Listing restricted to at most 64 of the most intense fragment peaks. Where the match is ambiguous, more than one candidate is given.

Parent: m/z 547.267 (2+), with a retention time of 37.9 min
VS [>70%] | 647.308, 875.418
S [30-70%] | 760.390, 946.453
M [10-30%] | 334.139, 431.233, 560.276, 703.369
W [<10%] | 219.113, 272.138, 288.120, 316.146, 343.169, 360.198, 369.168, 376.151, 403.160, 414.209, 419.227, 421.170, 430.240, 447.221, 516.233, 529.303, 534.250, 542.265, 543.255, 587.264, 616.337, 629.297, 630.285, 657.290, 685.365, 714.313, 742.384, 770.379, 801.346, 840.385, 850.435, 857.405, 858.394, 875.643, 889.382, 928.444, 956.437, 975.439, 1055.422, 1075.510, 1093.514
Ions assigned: 360.198 y3, 431.233 y4, 560.276 y5, 647.308 y6, 760.390 y7, 875.418 y8, 946.453 y9, 219.113 b2, 334.139 b3, 447.221 b4, 534.250 b5, 343.169 y3-NH3, 414.209 y4-NH3, 542.265 y5-H2O, 543.255 y5-NH3, 629.297 y6-H2O, 630.285 y6-NH3, 742.384 y7-H2O, 857.405 y8-H2O, 858.394 y8-NH3, 928.444 y9-H2O, 419.227 a4, 288.120 internal SEA, 316.146 internal DLS
Best candidate: FADLSEAANR (prob. 99%)
PTMs: none
Calculated mass: 1092.5200 Da
Share of listed intensity explained: 86%
Backbone bonds with an ion: 7 of 9
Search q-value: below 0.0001
Source protein: Vimentin (VIM, P08670)
Species: Homo sapiens
Observed mass: 1092.519 Da
Stretches of unproven order: A8-R10

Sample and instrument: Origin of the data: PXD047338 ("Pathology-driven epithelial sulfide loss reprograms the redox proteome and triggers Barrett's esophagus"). The origin of the sample is Homo sapiens. Sample conditions: material: esophageal biopsy. Proteolytic enzyme: trypsin. Data acquired on timsTOF Pro 2.